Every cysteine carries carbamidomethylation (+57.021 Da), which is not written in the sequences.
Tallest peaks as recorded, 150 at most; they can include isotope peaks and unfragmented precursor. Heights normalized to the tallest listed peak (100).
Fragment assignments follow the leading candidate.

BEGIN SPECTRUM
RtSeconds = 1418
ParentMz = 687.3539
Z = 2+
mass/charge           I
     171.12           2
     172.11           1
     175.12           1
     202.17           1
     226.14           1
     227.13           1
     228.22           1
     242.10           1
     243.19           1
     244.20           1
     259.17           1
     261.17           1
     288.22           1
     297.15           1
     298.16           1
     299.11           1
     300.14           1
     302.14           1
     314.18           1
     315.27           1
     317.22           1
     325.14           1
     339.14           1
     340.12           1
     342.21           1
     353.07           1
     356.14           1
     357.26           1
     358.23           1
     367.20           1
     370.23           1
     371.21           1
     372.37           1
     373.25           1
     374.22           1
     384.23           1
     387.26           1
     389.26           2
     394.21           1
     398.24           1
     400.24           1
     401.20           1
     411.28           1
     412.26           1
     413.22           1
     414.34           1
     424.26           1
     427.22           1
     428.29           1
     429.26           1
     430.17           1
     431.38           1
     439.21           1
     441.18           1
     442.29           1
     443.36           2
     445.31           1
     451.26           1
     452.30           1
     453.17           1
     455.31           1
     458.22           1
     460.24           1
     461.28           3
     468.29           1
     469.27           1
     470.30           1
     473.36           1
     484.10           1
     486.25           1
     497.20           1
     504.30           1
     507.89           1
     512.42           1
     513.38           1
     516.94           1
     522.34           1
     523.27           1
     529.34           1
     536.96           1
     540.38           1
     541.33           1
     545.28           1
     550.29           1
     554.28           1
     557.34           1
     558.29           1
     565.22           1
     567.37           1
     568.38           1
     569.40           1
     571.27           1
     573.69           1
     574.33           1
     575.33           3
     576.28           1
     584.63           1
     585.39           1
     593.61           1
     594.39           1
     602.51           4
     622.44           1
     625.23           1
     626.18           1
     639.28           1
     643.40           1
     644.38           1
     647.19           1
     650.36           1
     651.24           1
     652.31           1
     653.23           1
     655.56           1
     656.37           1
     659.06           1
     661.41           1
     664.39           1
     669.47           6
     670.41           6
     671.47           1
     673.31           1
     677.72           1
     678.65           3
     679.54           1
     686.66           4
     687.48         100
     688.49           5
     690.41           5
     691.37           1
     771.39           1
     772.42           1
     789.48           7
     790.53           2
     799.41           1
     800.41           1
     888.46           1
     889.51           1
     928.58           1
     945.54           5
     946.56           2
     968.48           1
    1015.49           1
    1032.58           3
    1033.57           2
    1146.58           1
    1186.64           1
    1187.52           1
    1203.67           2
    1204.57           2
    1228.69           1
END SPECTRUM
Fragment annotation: 261.17 (y2) | 389.26 (y3) | 504.30 (y4) | 575.33 (y5) | 690.41 (y6) | 789.48 (y7) | 888.46 (y8) | 945.54 (y9) | 473.36 (y9++) | 1032.58 (y10) | 516.94 (y10++) | 1146.58 (y11) | 1203.67 (y12) | 602.51 (y12++) | 171.12 (b2) | 228.22 (b3) | 342.21 (b4) | 429.26 (b5) | 486.25 (b6) | 585.39 (b7) | 799.41 (b9) | 243.19 (y2-H2O) | 244.20 (y2-NH3) | 673.31 (y6-NH3) | 772.42 (y7-NH3) | 928.58 (y9-NH3) | 1186.64 (y12-NH3) | 325.14 (b4-NH3) | 411.28 (b5-H2O) | 412.26 (b5-NH3) | 468.29 (b6-H2O) | 469.27 (b6-NH3) | 567.37 (b7-H2O) | 968.48 (b11-NH3) | 314.18 (a4) | 401.20 (a5) | 678.65 (precursor-H2O++) | 413.22 (b5-NH3 13C) | 576.28 (y5 13C) | 691.37 (y6 13C) | 790.53 (y7 13C) | 800.41 (b9 13C) | 889.51 (y8 13C) | 946.56 (y9 13C) | 1033.57 (y10 13C) | 1187.52 (y12-NH3 13C) | 1204.57 (y12 13C)
Putative peptide: GLGNSGVVDADKNK
Posterior probability: 0.99
Mods: none | Chemical formula: C56H96N18O22 | Error: -1.0 ppm | Explained intensity: 27% | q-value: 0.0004 | Order not shown by the fragments: G1-L2, N13-K14

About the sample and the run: Sample details: organism: enrichment culture (Acetobacterium wieringae and Comamonas sp.); material: cells; medium: H2/bicarbonate minimal medium; treatment: isoprene; time: 10 days. Cleavage enzyme: trypsin. MS/MS on Orbitrap Fusion Lumos, fragmentation by HCD. The fragment scans are low resolution (about ±0.5 m/z).